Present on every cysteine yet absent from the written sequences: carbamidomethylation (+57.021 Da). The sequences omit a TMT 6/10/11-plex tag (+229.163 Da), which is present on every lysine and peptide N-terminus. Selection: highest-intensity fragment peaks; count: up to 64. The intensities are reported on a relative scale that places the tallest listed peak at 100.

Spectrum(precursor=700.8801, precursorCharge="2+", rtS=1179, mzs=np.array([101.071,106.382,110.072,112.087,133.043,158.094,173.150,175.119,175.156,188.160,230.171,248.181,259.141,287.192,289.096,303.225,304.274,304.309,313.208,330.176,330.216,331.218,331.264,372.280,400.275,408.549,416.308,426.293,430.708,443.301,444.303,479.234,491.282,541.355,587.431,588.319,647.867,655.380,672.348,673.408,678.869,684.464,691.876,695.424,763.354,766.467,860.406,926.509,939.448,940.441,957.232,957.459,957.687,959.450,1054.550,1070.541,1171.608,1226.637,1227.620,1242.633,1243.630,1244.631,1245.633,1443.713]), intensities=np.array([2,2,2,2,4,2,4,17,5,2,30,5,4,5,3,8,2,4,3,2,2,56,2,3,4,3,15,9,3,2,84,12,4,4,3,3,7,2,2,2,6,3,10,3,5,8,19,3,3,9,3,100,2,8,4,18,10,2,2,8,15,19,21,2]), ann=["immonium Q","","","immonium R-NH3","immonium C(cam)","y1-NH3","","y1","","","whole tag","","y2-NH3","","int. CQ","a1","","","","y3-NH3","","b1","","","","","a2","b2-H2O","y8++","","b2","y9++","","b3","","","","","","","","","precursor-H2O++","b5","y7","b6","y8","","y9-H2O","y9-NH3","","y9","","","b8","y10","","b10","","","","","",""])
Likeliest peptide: TLPPGACQATR (very strong, 99%)
PTMs: only the fixed ones
Formula: C56[13C]4H102N17[15N]O18S
Calculated monoisotopic mass: 1399.7445 Da
Error: +0.8 ppm
Intensity explained: 71%
Bond coverage: 8 of 10
Protein: WAP four-disulfide core domain protein 1 (Wfdc1, O70280)
Protein positions: 64-74
Order not fixed by the main ion series: C7-Q8, A9-T10

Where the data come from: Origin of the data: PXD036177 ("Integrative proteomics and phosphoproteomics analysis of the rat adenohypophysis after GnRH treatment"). Taxonomy: Rattus norvegicus. Recorded for this sample: material: adenohypophysis; multiplexed conditions: negative control and GnRH (gonadorelin) treated. Proteins were proteolysed with trypsin. Instrument used: Q Exactive HF. Fragmentation used: HCD.